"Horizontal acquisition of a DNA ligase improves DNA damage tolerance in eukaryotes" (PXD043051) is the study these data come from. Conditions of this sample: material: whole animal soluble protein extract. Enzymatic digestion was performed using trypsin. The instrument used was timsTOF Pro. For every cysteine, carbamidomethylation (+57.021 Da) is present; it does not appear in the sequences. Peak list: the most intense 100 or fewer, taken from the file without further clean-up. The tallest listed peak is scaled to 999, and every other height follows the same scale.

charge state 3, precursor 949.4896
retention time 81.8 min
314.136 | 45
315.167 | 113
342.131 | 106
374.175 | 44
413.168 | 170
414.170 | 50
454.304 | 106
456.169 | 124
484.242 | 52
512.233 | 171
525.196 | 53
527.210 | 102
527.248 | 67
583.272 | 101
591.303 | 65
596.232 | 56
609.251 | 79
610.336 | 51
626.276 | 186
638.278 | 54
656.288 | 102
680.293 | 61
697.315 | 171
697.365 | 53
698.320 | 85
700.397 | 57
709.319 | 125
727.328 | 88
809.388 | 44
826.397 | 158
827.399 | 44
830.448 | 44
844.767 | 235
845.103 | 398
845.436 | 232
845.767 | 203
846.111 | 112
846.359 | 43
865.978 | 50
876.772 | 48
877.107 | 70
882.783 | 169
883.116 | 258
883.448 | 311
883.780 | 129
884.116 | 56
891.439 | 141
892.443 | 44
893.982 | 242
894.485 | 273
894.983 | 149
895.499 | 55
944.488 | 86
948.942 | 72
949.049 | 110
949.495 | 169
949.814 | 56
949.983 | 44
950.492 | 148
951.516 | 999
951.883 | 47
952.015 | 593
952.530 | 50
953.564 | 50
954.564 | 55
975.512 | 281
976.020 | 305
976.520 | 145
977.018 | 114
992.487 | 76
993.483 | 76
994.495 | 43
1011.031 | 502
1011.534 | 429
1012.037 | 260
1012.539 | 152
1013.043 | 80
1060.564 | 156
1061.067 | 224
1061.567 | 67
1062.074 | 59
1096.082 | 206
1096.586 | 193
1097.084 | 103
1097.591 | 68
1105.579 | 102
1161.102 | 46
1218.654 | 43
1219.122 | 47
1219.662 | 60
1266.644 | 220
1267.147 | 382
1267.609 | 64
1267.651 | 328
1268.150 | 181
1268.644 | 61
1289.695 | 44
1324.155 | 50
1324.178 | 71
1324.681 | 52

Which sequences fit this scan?
SINPDEAVAYGAAVQAAILTGDKSEEVK (0.99)

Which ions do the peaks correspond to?
591.303 -> y5, 891.439 -> y8, 992.487 -> y9, 1105.579 -> y10, 1218.654 -> y11, 1289.695 -> y12, 893.982 -> y18(2+), 975.512 -> y19(2+), 1011.031 -> y20(2+), 1060.564 -> y21(2+), 1096.082 -> y22(2+), 1266.644 -> y25(2+), 844.767 -> y25(3+), 882.783 -> y26(3+), 315.167 -> b3, 527.248 -> b5, 656.288 -> b6, 727.328 -> b7, 826.397 -> b8, 638.278 -> b6-H2O, 709.319 -> b7-H2O, 342.131 -> internal PDE, 413.168 -> internal PDEA, 456.169 -> internal NPDE, 512.233 -> internal PDEAV, 583.272 -> internal PDEAVA, 414.170 -> internal PDEA iso1, 827.399 -> b8 iso1, 845.103 -> y25(3+) iso1, 845.436 -> y25(3+) iso2, 845.767 -> y25(3+) iso3, 883.116 -> y26(3+) iso1, 883.448 -> y26(3+) iso2, 883.780 -> y26(3+) iso3, 892.443 -> y8 iso1, 894.485 -> y18(2+) iso1, 894.983 -> y18(2+) iso2, 976.020 -> y19(2+) iso1, 976.520 -> y19(2+) iso2, 977.018 -> y19(2+) iso3, 993.483 -> y9 iso1, 994.495 -> y9 iso2, 1011.534 -> y20(2+) iso1, 1012.037 -> y20(2+) iso2, 1012.539 -> y20(2+) iso3, 1061.067 -> y21(2+) iso1, 1061.567 -> y21(2+) iso2, 1062.074 -> y21(2+) iso3, 1096.586 -> y22(2+) iso1, 1097.084 -> y22(2+) iso2, 1097.591 -> y22(2+) iso3, 1219.662 -> y11 iso1, 1267.147 -> y25(2+) iso1, 1267.651 -> y25(2+) iso2, 1268.150 -> y25(2+) iso3